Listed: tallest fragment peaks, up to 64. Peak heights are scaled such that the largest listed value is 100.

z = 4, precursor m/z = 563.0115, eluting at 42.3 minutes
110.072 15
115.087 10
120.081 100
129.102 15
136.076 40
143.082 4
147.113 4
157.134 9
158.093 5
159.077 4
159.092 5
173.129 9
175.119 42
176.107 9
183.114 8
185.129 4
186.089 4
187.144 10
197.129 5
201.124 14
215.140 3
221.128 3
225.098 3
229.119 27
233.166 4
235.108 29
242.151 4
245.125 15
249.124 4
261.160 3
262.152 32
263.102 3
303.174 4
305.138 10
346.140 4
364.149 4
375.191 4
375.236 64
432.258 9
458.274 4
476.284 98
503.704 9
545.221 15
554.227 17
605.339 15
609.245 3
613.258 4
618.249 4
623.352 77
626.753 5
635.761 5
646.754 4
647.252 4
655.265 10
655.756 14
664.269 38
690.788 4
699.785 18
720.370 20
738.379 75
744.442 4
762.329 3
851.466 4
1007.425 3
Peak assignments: Imm-H 110.07; Imm-F 120.08; Imm-Y 136.08; int. AL-CO 157.13; a2 158.09; int. LS-CO 173.13; y1 175.12; int. LS-H2O 183.11; int. AL 185.13; b2 186.09; int. TL-CO 187.14; int. TL-H2O 197.13; int. LS 201.12; int. TL 215.14; int. FT-CO 221.13; int. HS 225.10; int. LD 229.12; int. DF-CO 235.11; int. GAL 242.15; y2-NH3 245.13; int. FT 249.12; y2 262.15; int. DF 263.10; y5-H2O++ 303.17; b3-H2O 305.14; int. DFT-H2O 346.14; int. DFT 364.15; y3 375.24; y4-H2O 458.27; y4 476.28; b9++ 503.70; b10-H2O++ 545.22; b10++ 554.23; y5-H2O 605.34; y5 623.35; b11-H2O++ 626.75; b11++ 635.76; b12-H2O++ 655.27; b12-NH3++ 655.76; b12++ 664.27; b13-H2O++ 690.79; b13++ 699.79; y6-H2O 720.37; y6 738.38; b7 762.33; y7 851.47
ID: ANHSSHQEDTYGALDFTLSR
Posterior probability: 0.99
Calculated mass: 2248.0145 Da | Precursor mass error: +1.1 ppm | Protein match: Protein transport protein Sec16A (SEC16A, O15027) | Location: 981-1000 | Measured neutral mass: 2248.017 Da

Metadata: In terms of species, the sample is from Homo sapiens. Digestion enzyme: trypsin. These are HCD spectra.